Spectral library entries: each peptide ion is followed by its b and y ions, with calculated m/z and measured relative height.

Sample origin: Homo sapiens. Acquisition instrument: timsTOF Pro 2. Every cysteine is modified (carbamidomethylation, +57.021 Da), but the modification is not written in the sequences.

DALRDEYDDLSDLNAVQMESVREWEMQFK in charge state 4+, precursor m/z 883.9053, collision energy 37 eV
300.155|761 "b(3)"
456.257|999 "b(4)"
489.712|266 "b(8)^2"
547.225|780 "b(9)^2"
553.280|219 "y(4)"
571.283|271 "b(5)"
603.767|176 "b(10)^2"
647.283|576 "b(11)^2"
682.323|266 "y(5)"
700.326|57 "b(6)"
704.797|371 "b(12)^2"
734.848|243 "y(11)^2"
761.339|190 "b(13)^2"
800.368|262 "y(12)^2"
818.360|90 "b(14)^2"
853.879|295 "b(15)^2"
863.389|152 "b(7)"
864.398|162 "y(13)^2"
868.402|95 "y(6)"
903.413|352 "b(16)^2"
913.932|428 "y(14)^2"
949.450|338 "y(15)^2"
978.416|266 "b(8)"
997.445|314 "y(7)"
1006.472|690 "y(16)^2"
1063.014|271 "y(17)^2"
1093.443|48 "b(9)"
1097.484|262 "b(19)^2"
1120.527|243 "y(18)^2"
1141.000|57 "b(20)^2"
1164.043|276 "y(19)^2"
1206.527|162 "b(10)"
1408.586|304 "b(12)"
1521.670|147 "b(13)"

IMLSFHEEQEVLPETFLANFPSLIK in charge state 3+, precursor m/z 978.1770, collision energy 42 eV
373.281|340 "y(3)"
557.366|839 "y(5)"
622.784|521 "b(10)^2"
672.319|638 "b(11)^2"
704.434|553 "y(6)"
728.861|755 "b(12)^2"
729.375|361 "b(6)"
738.909|999 "y(13)^2"
795.451|850 "y(14)^2"
818.477|914 "y(7)"
858.418|723 "b(7)"
889.514|255 "y(8)"
892.432|829 "b(15)^2"
987.460|489 "b(8)"
1002.598|287 "y(9)"
1244.562|531 "b(10)"
1337.167|298 "b(23)^2"
1343.630|659 "b(11)"
1379.757|574 "y(12)"
1456.714|563 "b(12)"
1476.810|213 "y(13)"

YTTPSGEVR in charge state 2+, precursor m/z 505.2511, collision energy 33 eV
274.187|546 "y(2)"
403.230|580 "y(3)"
460.251|589 "y(4)"
547.283|410 "y(5)"
644.336|999 "y(6)"
745.384|384 "y(7)"
846.432|837 "y(8)"

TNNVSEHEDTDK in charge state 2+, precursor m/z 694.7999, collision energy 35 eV
478.214|796 "y(4)"
645.284|166 "b(6)"
744.316|703 "y(6)"
782.343|999 "b(7)"
960.391|906 "y(8)"
1059.459|333 "y(9)"
1127.460|684 "b(10)"
1173.502|444 "y(10)"

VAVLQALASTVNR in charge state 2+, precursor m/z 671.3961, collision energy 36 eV
270.181|341 "b(3)"
383.265|519 "b(4)"
388.230|365 "y(3)"
489.278|264 "y(4)"
511.324|187 "b(5)"
576.310|413 "y(5)"
582.361|461 "b(6)"
647.347|999 "y(6)"
695.445|274 "b(7)"
760.431|605 "y(7)"
766.482|221 "b(8)"
831.468|701 "y(8)"
853.514|423 "b(9)"
959.527|600 "y(9)"
1072.611|596 "y(10)"
1171.679|43 "y(11)"

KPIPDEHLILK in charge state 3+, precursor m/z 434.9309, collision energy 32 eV
260.197|889 "y(2)"
312.216|911 "y(5)^2"
339.239|779 "b(3)"
373.281|999 "y(3)"
486.365|648 "y(4)"
522.298|604 "b(9)^2"
551.319|472 "b(5)"
680.361|340 "b(6)"
752.466|790 "y(6)"
817.420|834 "b(7)"
867.493|856 "y(7)"

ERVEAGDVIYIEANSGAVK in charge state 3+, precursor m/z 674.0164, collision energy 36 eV
286.151|297 "b(2)"
317.218|209 "y(3)"
374.240|176 "y(4)"
444.743|330 "y(9)^2"
461.272|209 "y(5)"
485.254|215 "b(9)^2"
514.262|221 "b(4)"
566.785|342 "b(10)^2"
575.315|457 "y(6)"
585.299|188 "b(5)"
642.321|121 "b(6)"
646.352|424 "y(7)"
718.375|203 "y(14)^2"
757.348|866 "b(7)"
775.394|164 "y(8)"
856.416|999 "b(8)"
888.479|245 "y(9)"
969.500|133 "b(9)"
1051.542|30 "y(10)"
1132.563|260 "b(10)"

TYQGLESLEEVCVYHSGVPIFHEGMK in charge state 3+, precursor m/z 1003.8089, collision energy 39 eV
265.118|250 "b(2)"
393.177|704 "b(3)"
450.198|301 "b(4)"
563.282|999 "b(5)"
601.276|290 "y(5)"
669.835|562 "y(12)^2"
692.325|176 "b(6)"
748.345|199 "y(6)"
751.366|596 "y(13)^2"
779.357|477 "b(7)"
800.901|346 "y(14)^2"
880.916|335 "y(15)^2"
958.482|386 "y(8)"
976.938|102 "b(17)^2"
994.971|488 "y(17)^2"
1021.484|358 "b(9)"
1026.473|295 "b(18)^2"
1059.493|358 "y(18)^2"
1114.571|142 "y(10)"
1116.035|443 "y(19)^2"
1159.551|545 "y(20)^2"
1201.603|301 "y(11)"
1224.072|346 "y(21)^2"
1249.595|233 "b(11)"
1309.125|386 "y(23)^2"
1373.154|358 "y(24)^2"

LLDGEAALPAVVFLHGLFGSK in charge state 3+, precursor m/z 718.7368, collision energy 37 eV
438.235|999 "y(4)"
552.814|879 "y(10)^2"
686.393|589 "y(13)^2"
742.935|679 "y(14)^2"
745.399|330 "y(7)"
858.483|350 "y(8)"
1005.552|480 "y(9)"
1203.688|460 "y(11)"
1371.778|90 "y(13)"

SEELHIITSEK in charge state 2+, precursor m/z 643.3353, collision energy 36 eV
346.124|726 "b(3)"
464.235|394 "y(4)"
577.319|371 "y(5)"
596.267|999 "b(5)"
690.403|363 "y(6)"
709.352|310 "b(6)"
822.436|151 "b(7)"
827.462|363 "y(7)"
940.546|68 "y(8)"
1069.589|227 "y(9)"

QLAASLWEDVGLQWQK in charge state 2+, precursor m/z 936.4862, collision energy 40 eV
461.251|999 "y(3)"
584.340|272 "b(6)"
759.415|288 "y(6)"
858.483|681 "y(7)"
899.462|151 "b(8)"
973.510|545 "y(8)"
1102.553|560 "y(9)"
1288.632|409 "y(10)"
1411.722|696 "b(13)"
1559.785|379 "y(13)"

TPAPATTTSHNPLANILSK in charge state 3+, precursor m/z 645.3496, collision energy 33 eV
347.229|517 "y(3)"
483.238|999 "b(10)^2"
485.290|412 "y(9)^2"
539.282|594 "b(6)"
540.259|601 "b(11)^2"
553.819|685 "y(10)^2"
574.356|454 "y(5)"
640.330|454 "b(7)"
645.393|447 "y(6)"
680.846|782 "b(14)^2"
698.383|461 "y(13)^2"
737.868|475 "b(15)^2"
741.378|447 "b(8)"
748.907|719 "y(14)^2"
784.426|643 "y(15)^2"
794.410|496 "b(16)^2"
828.410|391 "b(9)"
832.952|377 "y(16)^2"
855.530|566 "y(8)"
868.471|412 "y(17)^2"
916.997|517 "y(18)^2"
969.573|342 "y(9)"
1079.512|286 "b(11)"
1193.664|538 "y(11)"